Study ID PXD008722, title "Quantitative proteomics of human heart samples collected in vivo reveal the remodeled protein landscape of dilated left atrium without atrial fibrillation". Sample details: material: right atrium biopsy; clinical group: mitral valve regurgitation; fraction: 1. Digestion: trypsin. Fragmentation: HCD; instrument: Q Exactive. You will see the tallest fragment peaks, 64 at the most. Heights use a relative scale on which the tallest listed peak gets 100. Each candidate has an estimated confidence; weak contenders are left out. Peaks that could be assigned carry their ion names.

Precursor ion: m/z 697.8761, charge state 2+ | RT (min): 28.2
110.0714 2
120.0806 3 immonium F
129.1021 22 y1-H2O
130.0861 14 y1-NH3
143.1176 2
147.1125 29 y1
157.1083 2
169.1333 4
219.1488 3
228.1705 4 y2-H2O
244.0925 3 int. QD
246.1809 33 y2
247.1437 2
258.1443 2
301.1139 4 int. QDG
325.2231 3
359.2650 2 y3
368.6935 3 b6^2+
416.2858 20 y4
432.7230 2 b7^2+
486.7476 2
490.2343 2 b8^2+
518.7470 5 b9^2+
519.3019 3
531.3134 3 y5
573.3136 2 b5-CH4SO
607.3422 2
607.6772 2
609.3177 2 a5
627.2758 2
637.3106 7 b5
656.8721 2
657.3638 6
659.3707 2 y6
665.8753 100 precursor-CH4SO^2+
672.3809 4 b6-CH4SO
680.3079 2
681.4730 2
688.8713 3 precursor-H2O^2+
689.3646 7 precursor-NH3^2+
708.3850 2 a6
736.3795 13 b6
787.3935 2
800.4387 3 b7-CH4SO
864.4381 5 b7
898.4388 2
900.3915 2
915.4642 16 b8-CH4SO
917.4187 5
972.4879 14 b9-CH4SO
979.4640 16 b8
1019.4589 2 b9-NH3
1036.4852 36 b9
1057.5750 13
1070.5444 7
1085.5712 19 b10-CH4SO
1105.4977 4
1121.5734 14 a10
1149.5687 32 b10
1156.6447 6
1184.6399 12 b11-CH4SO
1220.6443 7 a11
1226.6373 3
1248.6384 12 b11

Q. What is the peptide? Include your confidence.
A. RFSM(+15.99)VVQDGIVK
ID confidence: firm, 99%

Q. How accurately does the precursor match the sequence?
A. Calc. m/z 697.8767, error -0.8 ppm.

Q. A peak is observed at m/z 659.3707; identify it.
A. The peak at m/z 659.3707 is assigned to y6, which represents the last 6 residues (QDGIVK), charge 1+.

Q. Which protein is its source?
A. Peroxiredoxin-5, mitochondrial (PRDX5, P30044), residues 180 to 191.